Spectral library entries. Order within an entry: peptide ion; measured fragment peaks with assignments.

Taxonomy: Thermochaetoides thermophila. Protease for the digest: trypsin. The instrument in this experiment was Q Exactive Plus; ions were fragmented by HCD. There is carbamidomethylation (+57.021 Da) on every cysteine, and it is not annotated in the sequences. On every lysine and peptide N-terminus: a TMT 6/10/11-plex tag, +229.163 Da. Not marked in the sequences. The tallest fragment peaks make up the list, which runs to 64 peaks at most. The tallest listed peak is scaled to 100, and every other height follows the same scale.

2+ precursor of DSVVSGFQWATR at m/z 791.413
[
Mz 230.170 Int 100 [cleaved tag]
Mz 248.180 Int 93
Mz 1427.702 Int 85
Mz 175.119 Int 58 [y1]
Mz 1237.630 Int 57 [y11]
Mz 1426.701 Int 49
Mz 952.461 Int 47 [y8]
Mz 1049.547 Int 47 [b8]
Mz 782.411 Int 45 [precursor-H2O^2]
Mz 1051.531 Int 44 [y9]
Mz 531.297 Int 43 [b3]
Mz 630.365 Int 39 [b4]
Mz 1425.689 Int 39
Mz 1424.696 Int 38
Mz 345.196 Int 37 [b1]
Mz 110.071 Int 35
Mz 376.275 Int 35
Mz 173.465 Int 34
Mz 159.091 Int 31 [immonium W]
Mz 774.419 Int 30 [b6]
Mz 120.081 Int 29 [immonium F]
Mz 432.229 Int 26 [b2]
Mz 921.489 Int 26 [b7]
Mz 692.381 Int 24
Mz 579.296 Int 23
Mz 1423.717 Int 23
Mz 865.431 Int 22 [y7]
Mz 1150.595 Int 21 [y10]
Mz 136.075 Int 21
Mz 288.203 Int 20
Mz 717.396 Int 19 [b5]
Mz 1352.653 Int 19
Mz 460.220 Int 18
Mz 1002.536 Int 18
Mz 1112.605 Int 17
Mz 769.396 Int 15
Mz 1001.539 Int 15
Mz 503.302 Int 15 [a3]
Mz 862.664 Int 15
Mz 274.186 Int 14
Mz 469.255 Int 14
Mz 959.881 Int 13
Mz 343.252 Int 12
Mz 365.239 Int 12
Mz 1306.665 Int 12 [b10]
Mz 760.907 Int 11
Mz 1407.695 Int 11
Mz 781.920 Int 10
Mz 169.097 Int 10
Mz 862.415 Int 10
Mz 259.139 Int 10 [y2-NH3]
Mz 204.134 Int 10
Mz 158.092 Int 10 [y1-NH3]
Mz 273.212 Int 9
Mz 556.806 Int 9
Mz 330.176 Int 9 [y3-NH3]
Mz 893.483 Int 9
Mz 1111.604 Int 9
Mz 667.343 Int 9
Mz 141.102 Int 8
Mz 589.339 Int 8
Mz 489.359 Int 8
Mz 588.338 Int 8
Mz 458.280 Int 8
]
How sure: 99%

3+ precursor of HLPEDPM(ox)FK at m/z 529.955
[
Mz 523.343 Int 100 [y2]
Mz 480.312 Int 99 [b2]
Mz 821.435 Int 68 [b5]
Mz 367.228 Int 64 [b1]
Mz 384.219 Int 63 [y4^2]
Mz 376.275 Int 44 [y1]
Mz 411.220 Int 33 [b5^2]
Mz 352.220 Int 33 [y4-CH4SO^2]
Mz 744.408 Int 33
Mz 606.381 Int 30 [y3-CH4SO]
Mz 703.434 Int 29 [y4-CH4SO]
Mz 617.335 Int 27
Mz 230.170 Int 27 [cleaved tag]
Mz 342.129 Int 24 [int(PED)]
Mz 670.379 Int 23 [y3]
Mz 245.095 Int 18 [int(PM(ox))]
Mz 767.432 Int 15 [y4]
Mz 508.625 Int 14 [precursor-CH4SO^3]
Mz 706.408 Int 14 [b4]
Mz 857.492 Int 12
Mz 452.317 Int 10 [a2]
Mz 546.299 Int 10
Mz 730.421 Int 10
Mz 459.747 Int 10 [b6^2]
Mz 153.102 Int 9
Mz 402.215 Int 8 [b5-H2O^2]
Mz 181.097 Int 8
Mz 339.233 Int 8 [a1]
Mz 558.344 Int 8
Mz 364.729 Int 7
Mz 303.694 Int 7 [y3-CH4SO^2]
Mz 417.256 Int 7
Mz 688.381 Int 7
Mz 573.318 Int 6
Mz 803.424 Int 6 [b5-H2O]
Mz 516.298 Int 6
Mz 248.180 Int 6
Mz 335.693 Int 5 [y3^2]
Mz 175.119 Int 5
Mz 859.426 Int 5
Mz 353.706 Int 5 [b4^2]
Mz 678.414 Int 5 [a4]
Mz 634.375 Int 5
Mz 227.102 Int 5 [int(PE)]
Mz 587.335 Int 5
Mz 324.118 Int 5 [int(PED-H2O)]
Mz 120.081 Int 5 [immonium F]
Mz 445.260 Int 4
Mz 533.329 Int 4
Mz 715.888 Int 4
Mz 289.186 Int 4 [b3^2]
Mz 502.956 Int 4
Mz 339.710 Int 4
Mz 522.341 Int 4
Mz 502.622 Int 4
Mz 629.382 Int 3
Mz 110.071 Int 3 [immonium H]
Mz 479.309 Int 3
Mz 199.107 Int 3 [int(PE-CO)]
Mz 749.453 Int 3
Mz 433.296 Int 3
Mz 455.212 Int 3 [int(LPED)]
Mz 331.218 Int 3
Mz 492.260 Int 3
]
How sure: 99%

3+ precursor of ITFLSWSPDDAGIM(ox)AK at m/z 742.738
[
Mz 594.348 Int 100 [y3]
Mz 447.312 Int 96 [y2]
Mz 530.349 Int 92 [y3-CH4SO]
Mz 791.486 Int 92 [b5]
Mz 376.275 Int 79 [y1]
Mz 704.454 Int 72 [b4]
Mz 159.091 Int 58 [immonium W]
Mz 328.113 Int 57 [int(PDD)]
Mz 735.440 Int 57
Mz 603.402 Int 51
Mz 591.370 Int 50 [b3]
Mz 1064.598 Int 45 [b7]
Mz 773.476 Int 41 [b5-H2O]
Mz 700.459 Int 40 [y5-CH4SO]
Mz 764.453 Int 38 [y5]
Mz 230.170 Int 27 [cleaved tag]
Mz 543.849 Int 24
Mz 699.922 Int 23
Mz 959.555 Int 21 [b6-H2O]
Mz 581.802 Int 21 [y9^2]
Mz 662.054 Int 19
Mz 444.301 Int 19 [b2]
Mz 977.567 Int 19 [b6]
Mz 456.172 Int 19 [int(PDDAG)]
Mz 716.487 Int 19
Mz 343.254 Int 18 [b1]
Mz 546.381 Int 18
Mz 415.145 Int 17 [int(SPDD)]
Mz 1098.599 Int 17 [y9-CH4SO]
Mz 297.677 Int 17 [y3^2]
Mz 399.150 Int 16 [int(PDDA)]
Mz 490.629 Int 16
Mz 213.087 Int 15 [int(PD)]
Mz 1046.588 Int 15 [b7-H2O]
Mz 643.436 Int 15 [y4-CH4SO]
Mz 265.678 Int 14 [y3-CH4SO^2]
Mz 771.492 Int 14 [y6-CH4SO]
Mz 562.006 Int 13
Mz 935.541 Int 13
Mz 707.431 Int 13 [y4]
Mz 503.326 Int 12
Mz 949.572 Int 12 [a6]
Mz 248.180 Int 12
Mz 1162.597 Int 11 [y9]
Mz 835.491 Int 10 [y6]
Mz 457.297 Int 10
Mz 143.118 Int 10
Mz 842.507 Int 10
Mz 886.521 Int 9 [y7-CH4SO]
Mz 943.045 Int 8
Mz 541.261 Int 8
Mz 676.460 Int 8 [a4]
Mz 185.092 Int 8 [int(SP)]
Mz 563.375 Int 7 [a3]
Mz 489.359 Int 7
Mz 300.118 Int 7 [int(SPD)]
Mz 438.162 Int 7
Mz 917.526 Int 7
Mz 549.803 Int 7 [y9-CH4SO^2]
Mz 1036.604 Int 7 [a7]
Mz 667.434 Int 7
Mz 525.193 Int 6
Mz 1086.692 Int 6
Mz 315.259 Int 6 [a1]
]
How sure: 90%

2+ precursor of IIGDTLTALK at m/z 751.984
[
Mz 230.170 Int 100 [cleaved tag]
Mz 343.253 Int 68 [b1]
Mz 376.275 Int 59 [y1]
Mz 1345.830 Int 49
Mz 628.386 Int 44 [b4]
Mz 1160.710 Int 43 [y9]
Mz 315.258 Int 38 [a1]
Mz 875.575 Int 36 [y6]
Mz 843.552 Int 34
Mz 1047.625 Int 31 [y8]
Mz 661.441 Int 27 [y4]
Mz 456.338 Int 26 [b2]
Mz 489.359 Int 26 [y2]
Mz 560.396 Int 25 [y3]
Mz 248.180 Int 21
Mz 561.358 Int 20
Mz 660.428 Int 20
Mz 729.434 Int 16 [b5]
Mz 842.518 Int 16 [b6]
Mz 1014.602 Int 15 [b8]
Mz 943.560 Int 14 [b7]
Mz 1344.829 Int 13
Mz 110.071 Int 13
Mz 742.977 Int 13 [precursor-H2O^2]
Mz 120.081 Int 13
Mz 1127.686 Int 12 [b9]
Mz 1273.794 Int 12
Mz 774.528 Int 12 [y5]
Mz 729.968 Int 11
Mz 806.422 Int 10
Mz 414.290 Int 10
Mz 175.119 Int 9
Mz 602.332 Int 8
Mz 173.472 Int 8
Mz 173.462 Int 8
Mz 136.075 Int 7
Mz 990.605 Int 7 [y7]
Mz 176.159 Int 6
Mz 996.594 Int 6 [b8-H2O]
Mz 659.347 Int 6
Mz 513.360 Int 6 [b3]
Mz 173.149 Int 6
Mz 365.238 Int 6
Mz 905.487 Int 6
Mz 647.433 Int 5
Mz 389.181 Int 5
Mz 312.177 Int 5
Mz 560.285 Int 5
Mz 685.399 Int 5
Mz 212.103 Int 5
Mz 850.466 Int 5
Mz 703.400 Int 5
Mz 188.159 Int 5
Mz 272.172 Int 5
Mz 159.091 Int 5
Mz 567.850 Int 5
Mz 490.318 Int 5
Mz 925.559 Int 5 [b7-H2O]
Mz 1050.120 Int 5
Mz 428.343 Int 4 [a2]
Mz 758.472 Int 4
Mz 777.434 Int 4
Mz 741.448 Int 4
Mz 942.617 Int 4
]
How sure: 99%

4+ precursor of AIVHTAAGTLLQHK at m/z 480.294
[
Mz 110.071 Int 100 [immonium H]
Mz 517.302 Int 88 [b9-H2O^2]
Mz 376.275 Int 85 [y1]
Mz 513.360 Int 67 [b3]
Mz 513.330 Int 59 [y2]
Mz 414.290 Int 45 [b2]
Mz 508.297 Int 41
Mz 257.170 Int 40 [y2^2]
Mz 641.392 Int 37 [y3]
Mz 624.366 Int 33 [y3-NH3]
Mz 475.787 Int 32 [b8^2]
Mz 230.170 Int 29 [cleaved tag]
Mz 325.712 Int 27 [b4^2]
Mz 376.236 Int 25 [b5^2]
Mz 573.844 Int 24 [b10-H2O^2]
Mz 367.230 Int 24 [b5-H2O^2]
Mz 526.307 Int 23 [b9^2]
Mz 754.477 Int 20 [y4]
Mz 476.043 Int 18 [precursor-NH3^4]
Mz 312.685 Int 18 [y3-NH3^2]
Mz 411.754 Int 16 [b6^2]
Mz 447.273 Int 15 [b7^2]
Mz 402.750 Int 15 [b6-H2O^2]
Mz 584.355 Int 15 [y9^2]
Mz 634.878 Int 14 [y10^2]
Mz 548.836 Int 14 [y8^2]
Mz 353.233 Int 13
Mz 312.194 Int 13
Mz 388.752 Int 11
Mz 564.839 Int 11
Mz 248.180 Int 11
Mz 301.207 Int 11 [b1]
Mz 650.418 Int 11 [b4]
Mz 471.786 Int 11
Mz 503.305 Int 10
Mz 471.536 Int 10
Mz 623.380 Int 10 [y3-H2O]
Mz 438.268 Int 9 [b7-H2O^2]
Mz 485.364 Int 8 [a3]
Mz 504.293 Int 8
Mz 354.222 Int 7
Mz 386.295 Int 7 [a2]
Mz 559.846 Int 7
Mz 466.779 Int 7 [b8-H2O^2]
Mz 173.092 Int 6 [int(TA)]
Mz 582.849 Int 6 [b10^2]
Mz 512.306 Int 6
Mz 173.466 Int 6
Mz 362.238 Int 5
Mz 513.819 Int 5
Mz 145.097 Int 5 [int(TA-CO)]
Mz 254.149 Int 5
Mz 867.563 Int 5 [y5]
Mz 301.150 Int 5 [int(TAAG)]
Mz 495.284 Int 5
Mz 221.103 Int 4
Mz 230.113 Int 4 [int(AGT)]
Mz 283.139 Int 4
Mz 630.387 Int 4 [b11-H2O^2]
Mz 175.119 Int 4
Mz 434.281 Int 4 [y5^2]
Mz 389.738 Int 4
Mz 694.409 Int 4 [b12-H2O^2]
Mz 249.098 Int 4
]
How sure: 99%